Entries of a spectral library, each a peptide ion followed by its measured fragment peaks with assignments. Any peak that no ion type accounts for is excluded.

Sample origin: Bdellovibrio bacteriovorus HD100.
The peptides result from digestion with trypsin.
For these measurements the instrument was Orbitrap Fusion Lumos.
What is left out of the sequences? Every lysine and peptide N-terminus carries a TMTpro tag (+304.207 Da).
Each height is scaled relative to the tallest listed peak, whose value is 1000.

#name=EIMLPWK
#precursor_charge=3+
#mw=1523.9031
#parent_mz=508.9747
│ mz │ norm. int. │ Annotation │
│ 305.213 │ 98 │ tag ion │
│ 367.730 │ 255 │ y3++ │
│ 434.258 │ 432 │ b1 │
│ 451.320 │ 602 │ y1 │
│ 547.341 │ 686 │ b2 │
│ 637.398 │ 631 │ y2 │
│ 678.381 │ 1000 │ b3 │
│ 734.453 │ 384 │ y3 │
│ 791.464 │ 227 │ b4 │
$$$$
Estimated probability: 99%

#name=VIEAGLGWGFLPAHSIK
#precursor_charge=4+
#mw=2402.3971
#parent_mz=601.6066
│ mz │ norm. int. │ Annotation │
│ 110.071 │ 270 │ imm H │
│ 120.080 │ 1000 │ imm F │
│ 159.091 │ 393 │ imm W │
│ 305.214 │ 233 │ tag ion │
│ 376.287 │ 246 │ a1 │
│ 385.747 │ 107 │ y4-H2O++ │
│ 394.751 │ 378 │ y4++ │
│ 404.282 │ 924 │ b1 │
│ 451.320 │ 600 │ y1 │
│ 478.795 │ 645 │ y6++ │
│ 517.367 │ 578 │ b2 │
│ 535.337 │ 196 │ y7++ │
│ 564.404 │ 189 │ y2 │
│ 646.409 │ 422 │ b3 │
│ 651.434 │ 455 │ y3 │
│ 774.468 │ 774 │ b5 │
│ 788.496 │ 165 │ y4 │
│ 944.572 │ 222 │ b7 │
│ 956.587 │ 280 │ y6 │
$$$$
Estimated probability: 99%

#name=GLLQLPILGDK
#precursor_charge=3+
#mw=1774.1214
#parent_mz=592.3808
│ mz │ norm. int. │ Annotation │
│ 183.149 │ 296 │ LP-CO internal │
│ 211.144 │ 174 │ LP internal │
│ 242.150 │ 26 │ LQ internal │
│ 305.215 │ 38 │ tag ion │
│ 324.227 │ 55 │ LPI internal │
│ 362.236 │ 58 │ b1 │
│ 368.730 │ 11 │ y4++ │
│ 381.248 │ 14 │ PILG internal │
│ 447.326 │ 44 │ a2 │
│ 451.319 │ 277 │ y1 │
│ 473.798 │ 62 │ y6++ │
│ 475.319 │ 472 │ b2 │
│ 560.408 │ 33 │ a3 │
│ 566.346 │ 159 │ y2 │
│ 588.403 │ 463 │ b3 │
│ 605.355 │ 23 │ y3-H2O │
│ 623.367 │ 691 │ y3 │
│ 688.464 │ 81 │ a4 │
│ 716.462 │ 1000 │ b4 │
│ 736.451 │ 449 │ y4 │
│ 801.549 │ 63 │ a5 │
│ 812.519 │ 15 │ b5-NH3 │
│ 829.545 │ 564 │ b5 │
│ 831.526 │ 10 │ y5-H2O │
│ 849.535 │ 66 │ y5 │
│ 928.580 │ 20 │ y6-H2O │
│ 946.589 │ 170 │ y6 │
│ 1011.686 │ 13 │ a7 │
│ 1039.684 │ 33 │ b7 │
$$$$
Estimated probability: 99%

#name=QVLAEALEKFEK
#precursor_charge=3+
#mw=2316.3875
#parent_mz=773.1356
│ mz │ norm. int. │ Annotation │
│ 305.214 │ 616 │ tag ion │
│ 405.277 │ 178 │ a1 │
│ 433.273 │ 1000 │ b1 │
│ 451.320 │ 710 │ y1 │
│ 504.345 │ 207 │ a2 │
│ 532.340 │ 903 │ b2 │
│ 580.365 │ 895 │ y2 │
│ 644.888 │ 141 │ y5++ │
│ 645.428 │ 932 │ b3 │
│ 716.463 │ 516 │ b4 │
│ 727.431 │ 572 │ y3 │
│ 767.134 │ 263 │ precursor-H2O+++ │
│ 795.991 │ 323 │ b9++ │
│ 836.991 │ 265 │ y9++ │
│ 845.505 │ 642 │ b5 │
│ 893.532 │ 325 │ y10++ │
│ 916.541 │ 550 │ b6 │
│ 934.045 │ 529 │ b11++ │
│ 943.064 │ 480 │ y11++ │
│ 1029.632 │ 321 │ b7 │
│ 1158.671 │ 230 │ b8 │
│ 1288.778 │ 234 │ y5 │
│ 1401.856 │ 170 │ y6 │
$$$$
Estimated probability: 99%

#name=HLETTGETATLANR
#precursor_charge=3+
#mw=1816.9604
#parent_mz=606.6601
│ mz │ norm. int. │ Annotation │
│ 175.119 │ 67 │ y1 │
│ 221.640 │ 163 │ b1++ │
│ 272.136 │ 37 │ y2-NH3 │
│ 278.182 │ 169 │ b2++ │
│ 288.119 │ 36 │ TGE internal │
│ 289.162 │ 36 │ y2 │
│ 305.215 │ 96 │ tag ion │
│ 342.703 │ 467 │ b3++ │
│ 343.175 │ 41 │ y3-NH3 │
│ 360.199 │ 128 │ y3 │
│ 384.222 │ 339 │ b4-H2O++ │
│ 393.227 │ 176 │ b4++ │
│ 414.278 │ 161 │ a1 │
│ 434.746 │ 102 │ b5-H2O++ │
│ 442.273 │ 1000 │ b1 │
│ 463.257 │ 188 │ b6-H2O++ │
│ 473.282 │ 146 │ y4 │
│ 536.782 │ 92 │ b7++ │
│ 555.356 │ 227 │ b2 │
│ 574.330 │ 333 │ y5 │
│ 578.302 │ 110 │ b8-H2O++ │
│ 645.367 │ 345 │ y6 │
│ 684.400 │ 237 │ b3 │
│ 746.414 │ 426 │ y7 │
│ 785.448 │ 47 │ b4 │
│ 875.455 │ 140 │ y8 │
│ 914.466 │ 70 │ y9-H2O │
│ 932.478 │ 476 │ y9 │
│ 1033.526 │ 240 │ y10 │
│ 1134.574 │ 219 │ y11 │
│ 1263.615 │ 68 │ y12 │
$$$$
Estimated probability: 99%

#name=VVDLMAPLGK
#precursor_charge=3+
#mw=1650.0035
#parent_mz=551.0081
│ mz │ norm. int. │ Annotation │
│ 183.149 │ 244 │ PL-CO internal │
│ 211.144 │ 79 │ PL internal │
│ 268.165 │ 18 │ PLG internal │
│ 305.214 │ 52 │ tag ion │
│ 311.216 │ 16 │ y3++ │
│ 359.742 │ 304 │ y4++ │
│ 376.287 │ 69 │ a1 │
│ 395.260 │ 33 │ y5++ │
│ 404.282 │ 201 │ b1 │
│ 451.319 │ 113 │ y1 │
│ 503.350 │ 86 │ b2 │
│ 508.340 │ 944 │ y2 │
│ 618.377 │ 934 │ b3 │
│ 621.424 │ 425 │ y3 │
│ 703.467 │ 62 │ a4 │
│ 718.477 │ 433 │ y4 │
│ 731.461 │ 1000 │ b4 │
│ 789.514 │ 40 │ y5 │
│ 834.505 │ 50 │ a5 │
│ 862.501 │ 318 │ b5 │
│ 905.541 │ 24 │ a6 │
│ 933.538 │ 203 │ b6 │
$$$$
Estimated probability: 99%